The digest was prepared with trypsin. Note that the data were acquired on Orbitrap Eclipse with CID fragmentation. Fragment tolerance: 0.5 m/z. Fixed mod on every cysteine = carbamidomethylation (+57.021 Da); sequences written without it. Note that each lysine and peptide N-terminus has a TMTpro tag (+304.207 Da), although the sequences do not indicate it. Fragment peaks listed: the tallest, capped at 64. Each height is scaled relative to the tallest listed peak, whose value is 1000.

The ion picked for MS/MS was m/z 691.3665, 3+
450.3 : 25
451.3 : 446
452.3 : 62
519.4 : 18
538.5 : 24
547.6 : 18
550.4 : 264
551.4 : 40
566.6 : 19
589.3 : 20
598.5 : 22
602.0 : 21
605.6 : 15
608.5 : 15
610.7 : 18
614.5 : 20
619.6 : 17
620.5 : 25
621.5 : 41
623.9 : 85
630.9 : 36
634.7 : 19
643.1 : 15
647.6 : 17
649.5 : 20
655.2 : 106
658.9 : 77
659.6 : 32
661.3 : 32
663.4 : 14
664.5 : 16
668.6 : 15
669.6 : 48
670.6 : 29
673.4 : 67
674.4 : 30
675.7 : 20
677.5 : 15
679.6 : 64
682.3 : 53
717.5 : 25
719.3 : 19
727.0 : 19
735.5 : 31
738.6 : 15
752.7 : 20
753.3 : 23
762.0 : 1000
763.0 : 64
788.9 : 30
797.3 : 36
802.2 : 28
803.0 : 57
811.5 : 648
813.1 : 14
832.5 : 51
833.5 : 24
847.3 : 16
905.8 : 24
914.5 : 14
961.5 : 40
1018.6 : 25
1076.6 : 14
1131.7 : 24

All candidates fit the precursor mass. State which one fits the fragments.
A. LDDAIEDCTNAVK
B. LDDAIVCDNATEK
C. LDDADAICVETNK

A
Series b and y, matched ions: 10 for A, 6 for B and 6 for C.

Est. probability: 0.99
Peaks accounted for:
451.3 y1
452.3 y1 iso1
550.4 y2
551.4 y2 iso1
621.5 y3
735.5 y4
762.0 b11++
811.5 b12++
832.5 b5
833.5 b5 iso1
961.5 b6
1076.6 b7